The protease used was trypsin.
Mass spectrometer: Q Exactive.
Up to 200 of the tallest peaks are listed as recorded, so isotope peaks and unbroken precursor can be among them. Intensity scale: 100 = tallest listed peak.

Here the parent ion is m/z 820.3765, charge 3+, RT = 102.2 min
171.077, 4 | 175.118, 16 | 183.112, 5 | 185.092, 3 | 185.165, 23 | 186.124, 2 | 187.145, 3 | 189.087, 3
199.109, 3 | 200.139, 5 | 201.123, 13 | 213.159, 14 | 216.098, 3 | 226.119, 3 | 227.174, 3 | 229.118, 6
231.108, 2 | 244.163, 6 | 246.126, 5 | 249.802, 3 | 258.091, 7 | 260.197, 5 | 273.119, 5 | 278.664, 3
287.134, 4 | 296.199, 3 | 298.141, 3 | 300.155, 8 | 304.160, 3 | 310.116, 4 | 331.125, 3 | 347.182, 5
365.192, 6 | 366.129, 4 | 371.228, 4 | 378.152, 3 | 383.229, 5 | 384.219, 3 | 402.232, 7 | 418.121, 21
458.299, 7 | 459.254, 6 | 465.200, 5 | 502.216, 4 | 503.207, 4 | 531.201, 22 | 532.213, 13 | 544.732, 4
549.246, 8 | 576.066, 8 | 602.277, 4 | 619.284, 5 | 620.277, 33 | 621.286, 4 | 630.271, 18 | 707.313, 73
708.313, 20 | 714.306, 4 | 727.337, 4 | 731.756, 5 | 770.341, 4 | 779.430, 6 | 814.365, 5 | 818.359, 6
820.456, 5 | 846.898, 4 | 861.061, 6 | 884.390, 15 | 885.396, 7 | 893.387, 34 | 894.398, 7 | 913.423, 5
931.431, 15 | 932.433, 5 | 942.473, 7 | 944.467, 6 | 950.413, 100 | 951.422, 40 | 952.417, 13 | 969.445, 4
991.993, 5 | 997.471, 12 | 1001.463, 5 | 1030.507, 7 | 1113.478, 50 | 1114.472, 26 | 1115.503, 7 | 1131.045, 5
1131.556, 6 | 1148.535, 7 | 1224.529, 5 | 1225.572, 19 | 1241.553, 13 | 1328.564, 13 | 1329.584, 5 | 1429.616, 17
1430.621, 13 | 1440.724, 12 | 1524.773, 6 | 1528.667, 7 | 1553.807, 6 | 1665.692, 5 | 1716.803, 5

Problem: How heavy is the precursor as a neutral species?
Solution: Using (m/z − 1.00728) × 3, the mass is 2458.108 Da.

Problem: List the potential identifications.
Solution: LVTSPC(cam)C(cam)IVTSQYGWSANMER
Estimated confidence: 0.99

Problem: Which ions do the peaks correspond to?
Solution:
175.118	y1+
304.160	y2+
549.246	y4+
620.277	y5+
707.313	y6+
893.387	y7+
950.413	y8+
1113.478	y9+
1241.553	y10+
1328.564	y11+
1429.616	y12+
1528.667	y13+
213.159	b2+
818.359	b7+
931.431	b8+
1030.507	b9+
287.134	y2-NH3+
532.213	y4-NH3+
602.277	y5-H2O+
1224.529	y10-NH3+
296.199	b3-H2O+
383.229	b4-H2O+
913.423	b8-H2O+
185.165	a2+
814.365	precursor-H2O+++
171.077	int. TS-H2O
183.112	int. VT-H2O
185.092	int. SP
189.087	int. TS
201.123	int. VT
216.098	int. SQ
258.091	int. PC(cam)
273.119	int. SAN
418.121	int. PC(cam)C(cam)
531.201	int. PC(cam)C(cam)I
630.271	int. PC(cam)C(cam)IV
621.286	y5+ iso1
708.313	y6+ iso1
894.398	y7+ iso1
932.433	b8+ iso1
951.422	y8+ iso1
1114.472	y9+ iso1
1430.621	y12+ iso1

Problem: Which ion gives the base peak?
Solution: m/z 950.413 is labelled y8+, which refers to the last 8 residues (GWSANMER), charge 1+.

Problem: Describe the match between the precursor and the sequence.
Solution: Calc. m/z 820.3766, error -0.1 ppm.